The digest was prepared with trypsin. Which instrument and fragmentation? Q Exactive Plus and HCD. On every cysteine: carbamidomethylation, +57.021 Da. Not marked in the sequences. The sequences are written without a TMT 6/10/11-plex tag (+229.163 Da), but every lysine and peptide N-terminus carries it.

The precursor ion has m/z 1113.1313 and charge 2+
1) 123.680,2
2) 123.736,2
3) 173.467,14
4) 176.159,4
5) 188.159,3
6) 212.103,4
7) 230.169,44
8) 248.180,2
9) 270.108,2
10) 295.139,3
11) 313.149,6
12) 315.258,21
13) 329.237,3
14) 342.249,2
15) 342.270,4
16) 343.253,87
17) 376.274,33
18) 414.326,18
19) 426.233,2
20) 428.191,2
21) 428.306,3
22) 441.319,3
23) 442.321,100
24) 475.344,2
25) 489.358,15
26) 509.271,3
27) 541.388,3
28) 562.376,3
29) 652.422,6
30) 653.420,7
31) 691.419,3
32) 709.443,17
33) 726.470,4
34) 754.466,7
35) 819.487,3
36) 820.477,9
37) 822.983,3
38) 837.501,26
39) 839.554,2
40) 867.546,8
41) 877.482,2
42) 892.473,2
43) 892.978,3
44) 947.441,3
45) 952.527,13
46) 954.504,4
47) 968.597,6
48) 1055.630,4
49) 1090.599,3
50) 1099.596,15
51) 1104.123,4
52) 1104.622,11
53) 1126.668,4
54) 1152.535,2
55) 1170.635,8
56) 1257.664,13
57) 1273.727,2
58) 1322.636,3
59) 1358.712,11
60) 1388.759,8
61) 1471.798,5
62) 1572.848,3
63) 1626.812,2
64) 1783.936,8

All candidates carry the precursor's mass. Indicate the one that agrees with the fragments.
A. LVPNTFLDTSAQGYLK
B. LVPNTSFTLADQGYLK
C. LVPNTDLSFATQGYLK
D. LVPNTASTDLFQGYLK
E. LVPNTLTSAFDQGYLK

Answer: E (LVPNTLTSAFDQGYLK). Matched ions (b and y): 14 for A, 16 for B, 14 for C, 14 for D and 24 for E.

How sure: 0.99
Peak labels: 212.103 internal-PN, 230.169 tag ion, 295.139 internal-PNT-H2O, 313.149 internal-PNT, 315.258 a1, 343.253 b1, 376.274 y1, 414.326 a2, 426.233 internal-PNTL, 442.321 b2, 489.358 y2, 652.422 y3, 653.420 b4, 709.443 y4, 726.470 a5, 754.466 b5, 820.477 y5-NH3, 837.501 y5, 839.554 a6, 867.546 b6, 892.473 y14++, 892.978 y14++ 13C, 952.527 y6, 968.597 b7, 1055.630 b8, 1099.596 y7, 1104.123 precursor-H2O++, 1104.622 precursor-NH3++, 1126.668 b9, 1170.635 y8, 1257.664 y9, 1273.727 b10, 1358.712 y10, 1388.759 b11, 1471.798 y11, 1572.848 y12, 1783.936 y14